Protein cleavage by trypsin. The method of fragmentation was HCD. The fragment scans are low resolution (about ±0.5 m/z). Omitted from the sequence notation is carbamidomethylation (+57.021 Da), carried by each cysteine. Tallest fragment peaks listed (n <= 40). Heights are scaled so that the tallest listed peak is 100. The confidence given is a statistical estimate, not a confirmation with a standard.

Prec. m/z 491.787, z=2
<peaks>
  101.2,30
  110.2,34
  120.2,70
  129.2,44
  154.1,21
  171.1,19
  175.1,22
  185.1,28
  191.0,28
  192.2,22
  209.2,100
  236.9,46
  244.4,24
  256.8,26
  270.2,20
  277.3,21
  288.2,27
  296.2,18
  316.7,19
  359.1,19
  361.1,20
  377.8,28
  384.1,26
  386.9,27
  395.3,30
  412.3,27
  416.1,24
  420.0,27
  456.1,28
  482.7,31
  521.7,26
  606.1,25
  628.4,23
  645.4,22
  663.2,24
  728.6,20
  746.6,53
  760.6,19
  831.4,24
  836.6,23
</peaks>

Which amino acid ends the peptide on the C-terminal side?
Lysine, written K.

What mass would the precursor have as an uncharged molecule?
981.559 Da, the result of (m/z minus 1.00728) times 2.

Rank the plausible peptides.
#1 HVTSGLAVAK	0.95

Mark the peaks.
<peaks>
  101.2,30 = none
  110.2,34 = none
  120.2,70 = none
  129.2,44 = y1-H2O
  154.1,21 = none
  171.1,19 = none
  175.1,22 = none
  185.1,28 = none
  191.0,28 = none
  192.2,22 = none
  209.2,100 = a2
  236.9,46 = none
  244.4,24 = none
  256.8,26 = none
  270.2,20 = none
  277.3,21 = none
  288.2,27 = none
  296.2,18 = none
  316.7,19 = none
  359.1,19 = none
  361.1,20 = none
  377.8,28 = none
  384.1,26 = none
  386.9,27 = none
  395.3,30 = none
  412.3,27 = none
  416.1,24 = none
  420.0,27 = none
  456.1,28 = none
  482.7,31 = parent-H2O++
  521.7,26 = none
  606.1,25 = none
  628.4,23 = y7-NH3
  645.4,22 = y7
  663.2,24 = none
  728.6,20 = y8-H2O
  746.6,53 = y8
  760.6,19 = none
  831.4,24 = none
  836.6,23 = b9
</peaks>

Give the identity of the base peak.
The peak at m/z 209.2 is assigned to a2, which represents the first 2 residues (HV), charge 1+, minus CO.

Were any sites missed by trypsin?
Count: 0.

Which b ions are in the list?
b9.